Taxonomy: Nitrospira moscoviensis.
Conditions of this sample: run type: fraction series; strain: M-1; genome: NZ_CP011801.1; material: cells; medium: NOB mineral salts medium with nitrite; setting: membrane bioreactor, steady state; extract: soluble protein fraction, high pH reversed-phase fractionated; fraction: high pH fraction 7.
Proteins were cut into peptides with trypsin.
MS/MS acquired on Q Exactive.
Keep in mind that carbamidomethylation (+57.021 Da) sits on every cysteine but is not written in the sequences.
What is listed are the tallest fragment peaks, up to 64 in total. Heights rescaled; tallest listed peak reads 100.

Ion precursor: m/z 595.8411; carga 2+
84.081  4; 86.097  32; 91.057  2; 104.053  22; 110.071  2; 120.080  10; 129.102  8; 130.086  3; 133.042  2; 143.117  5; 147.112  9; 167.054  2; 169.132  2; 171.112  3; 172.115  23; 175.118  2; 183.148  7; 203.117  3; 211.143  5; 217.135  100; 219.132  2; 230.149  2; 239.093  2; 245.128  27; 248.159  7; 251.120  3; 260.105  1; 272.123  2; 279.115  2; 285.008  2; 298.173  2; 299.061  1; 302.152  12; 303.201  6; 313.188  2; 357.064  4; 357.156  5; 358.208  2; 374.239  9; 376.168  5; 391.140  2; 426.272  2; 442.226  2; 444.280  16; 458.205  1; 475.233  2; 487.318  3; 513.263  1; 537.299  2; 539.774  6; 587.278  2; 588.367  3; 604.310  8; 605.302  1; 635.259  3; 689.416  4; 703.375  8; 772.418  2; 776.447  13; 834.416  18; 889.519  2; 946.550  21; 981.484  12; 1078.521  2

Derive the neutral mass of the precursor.
Evaluating 2 × (m/z − 1.00728) gives 1189.668 Da.

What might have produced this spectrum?
MIGLSTTIAGVK
Estimated confidence: 99%

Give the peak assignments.
mz,ion
84.081,K-NH3 immonium
86.097,L/I immonium
104.053,M immonium
129.102,y1-H2O
130.086,y1-NH3
143.117,internal-IG-CO
147.112,y1
171.112,internal-IG
217.135,a2
245.128,b2
302.152,b3
303.201,y3
374.239,y4
487.318,y5
588.367,y6
689.416,y7
776.447,y8
946.550,y10
Probably co-isolated: IPFMVCPVTK [z=2] - b2 211.143, y2 248.159, b3 358.208, y4 444.280, y5 604.310, y6 703.375, y7 834.416, y8 981.484